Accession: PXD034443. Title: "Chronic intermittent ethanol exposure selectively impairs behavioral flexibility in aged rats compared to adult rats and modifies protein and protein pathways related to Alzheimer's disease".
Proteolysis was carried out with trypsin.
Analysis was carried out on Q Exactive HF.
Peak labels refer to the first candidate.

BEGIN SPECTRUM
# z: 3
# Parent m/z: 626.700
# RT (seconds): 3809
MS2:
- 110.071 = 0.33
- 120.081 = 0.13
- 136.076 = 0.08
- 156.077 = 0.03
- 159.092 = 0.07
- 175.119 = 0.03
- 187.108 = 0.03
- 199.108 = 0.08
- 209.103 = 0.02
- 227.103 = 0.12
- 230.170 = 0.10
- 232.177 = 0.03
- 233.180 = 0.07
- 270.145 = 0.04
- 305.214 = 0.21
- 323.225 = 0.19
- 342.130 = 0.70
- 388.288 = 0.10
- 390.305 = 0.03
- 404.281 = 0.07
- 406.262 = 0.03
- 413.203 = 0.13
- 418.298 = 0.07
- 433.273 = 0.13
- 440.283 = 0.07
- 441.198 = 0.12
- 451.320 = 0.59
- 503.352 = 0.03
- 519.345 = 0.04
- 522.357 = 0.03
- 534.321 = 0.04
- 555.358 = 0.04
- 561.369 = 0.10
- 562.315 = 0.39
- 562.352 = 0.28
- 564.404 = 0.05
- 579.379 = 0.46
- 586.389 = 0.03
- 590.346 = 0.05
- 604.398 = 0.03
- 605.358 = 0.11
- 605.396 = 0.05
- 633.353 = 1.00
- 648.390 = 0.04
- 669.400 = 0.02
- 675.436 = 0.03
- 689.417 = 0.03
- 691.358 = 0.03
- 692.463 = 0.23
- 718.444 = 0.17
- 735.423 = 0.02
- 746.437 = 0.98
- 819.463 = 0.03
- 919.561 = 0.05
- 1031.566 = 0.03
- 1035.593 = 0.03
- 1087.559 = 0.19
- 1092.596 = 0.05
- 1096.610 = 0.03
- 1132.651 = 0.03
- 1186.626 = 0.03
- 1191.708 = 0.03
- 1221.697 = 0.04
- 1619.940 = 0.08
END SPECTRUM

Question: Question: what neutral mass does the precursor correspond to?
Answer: From (m/z − 1.00728) × 3 we get 1877.078 Da.

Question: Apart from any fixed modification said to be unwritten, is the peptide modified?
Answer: Yes. Present: a TMTpro tag on the N-terminus and a TMTpro tag on K11.

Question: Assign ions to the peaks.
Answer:
  199.108 int(PE-CO)
  227.103 int(PE)
  305.214 whole tag
  342.130 int(PED)
  433.273 b1
  441.198 int(PEDV)
  451.320 y1
  534.321 a2
  561.369 y2-H2O
  562.315 b2
  562.352 y2-NH3
  579.379 y2
  605.358 a3
  633.353 b3
  675.436 y3-NH3
  692.463 y3
  718.444 a4
  746.437 b4
  1035.593 y6
  1087.559 b7
  1132.651 y7
  1186.626 b8

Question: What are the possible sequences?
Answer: [TMTpro]-QEAIPEDVIQK[TMTpro] [near certain]

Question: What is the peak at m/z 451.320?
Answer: mz=451.320; ion=y1; description=the last residue (K), charge 1+

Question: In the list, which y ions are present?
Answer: y1, y2, y3, y6 and y7.

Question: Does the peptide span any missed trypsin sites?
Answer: Zero missed sites.